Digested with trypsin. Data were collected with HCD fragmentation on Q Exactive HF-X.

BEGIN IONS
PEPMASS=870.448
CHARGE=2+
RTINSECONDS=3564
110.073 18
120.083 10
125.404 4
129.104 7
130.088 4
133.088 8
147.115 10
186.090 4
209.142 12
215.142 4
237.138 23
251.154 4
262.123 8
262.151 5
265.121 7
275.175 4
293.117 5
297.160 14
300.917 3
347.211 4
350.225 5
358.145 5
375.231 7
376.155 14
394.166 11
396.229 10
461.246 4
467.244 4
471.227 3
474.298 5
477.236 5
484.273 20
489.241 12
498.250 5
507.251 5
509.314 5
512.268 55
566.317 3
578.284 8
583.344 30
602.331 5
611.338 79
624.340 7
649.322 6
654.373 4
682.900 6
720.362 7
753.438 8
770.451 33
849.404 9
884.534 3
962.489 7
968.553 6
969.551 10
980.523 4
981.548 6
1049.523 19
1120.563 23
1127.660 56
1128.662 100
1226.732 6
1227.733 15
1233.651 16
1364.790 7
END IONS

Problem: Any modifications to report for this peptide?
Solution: No.

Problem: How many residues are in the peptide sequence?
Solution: Its length is 16 residues.

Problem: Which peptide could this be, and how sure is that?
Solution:
- EYTILASLEAATSDQK (0.99)

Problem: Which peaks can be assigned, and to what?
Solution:
ion	m/z
y(1) +K	147.115
y(2) +Q	275.175
y(4) +SD	477.236
y(5) +T	578.284
y(6) +A	649.322
y(7) +A	720.362
y(8) +E	849.404
y(9) +L	962.489
y(10) +S	1049.523
y(11) +A	1120.563
y(12) +L	1233.651
b(2) +EY	293.117
b(3) +T	394.166
b(4) +I	507.251
y(1)-H2O	129.104
y(1)-NH3	130.088
b(3)-H2O	376.155
b(4)-H2O	489.241
b(5)-H2O	602.331
a(2)	265.121

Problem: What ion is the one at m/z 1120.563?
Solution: You are looking at y(11) at m/z 1120.563, which corresponds to the last 11 residues (ASLEAATSDQK), charge 1+.